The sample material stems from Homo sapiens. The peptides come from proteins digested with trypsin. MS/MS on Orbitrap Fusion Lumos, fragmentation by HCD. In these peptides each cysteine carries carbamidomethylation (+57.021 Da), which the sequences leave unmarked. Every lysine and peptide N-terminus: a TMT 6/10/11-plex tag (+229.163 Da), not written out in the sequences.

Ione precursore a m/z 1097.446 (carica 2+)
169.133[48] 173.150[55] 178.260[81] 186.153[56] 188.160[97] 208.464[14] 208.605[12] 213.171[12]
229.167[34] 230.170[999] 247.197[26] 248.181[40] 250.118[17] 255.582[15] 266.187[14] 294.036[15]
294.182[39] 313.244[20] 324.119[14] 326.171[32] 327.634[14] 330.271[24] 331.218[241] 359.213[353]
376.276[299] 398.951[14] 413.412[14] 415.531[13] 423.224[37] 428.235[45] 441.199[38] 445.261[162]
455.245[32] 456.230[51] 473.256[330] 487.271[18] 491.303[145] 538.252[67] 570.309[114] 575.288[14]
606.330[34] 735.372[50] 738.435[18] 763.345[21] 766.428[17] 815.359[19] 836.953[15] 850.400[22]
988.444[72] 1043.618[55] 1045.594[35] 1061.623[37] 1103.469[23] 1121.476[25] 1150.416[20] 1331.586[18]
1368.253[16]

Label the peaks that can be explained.
- 376.28: y1 +K
- 491.30: y2 +D
- 606.33: y3 +D
- 735.37: y4 +E
- 850.40: y5 +D
- 359.21: b1 +E
- 473.26: b2 +N
- 570.31: b3 +P
- 766.43: b5 +PV
- 455.25: b2-H2O
- 456.23: b2-NH3
- 331.22: a1
- 445.26: a2
- 738.44: a5
- 294.18: int PPV
- 326.17: int PVE
- 423.22: int PPVE
- 441.20: int PVED
- 538.25: int PPVED
- 230.17: intact tag

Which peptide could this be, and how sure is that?
ENPPVEDS[Phospho]S[Phospho]DEDDK
Probability: 99%

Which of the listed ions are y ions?
y1, y2, y3, y4 and y5.

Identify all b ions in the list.
b1, b2, b3 and b5.

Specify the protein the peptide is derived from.
Dolichyl-diphosphooligosaccharide--protein glycosyltransferase subunit STT3B (STT3B, Q8TCJ2), residues 491 to 504.

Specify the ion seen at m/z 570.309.
At m/z 570.309: b3, corresponding to the first 3 residues (ENP), charge 1+.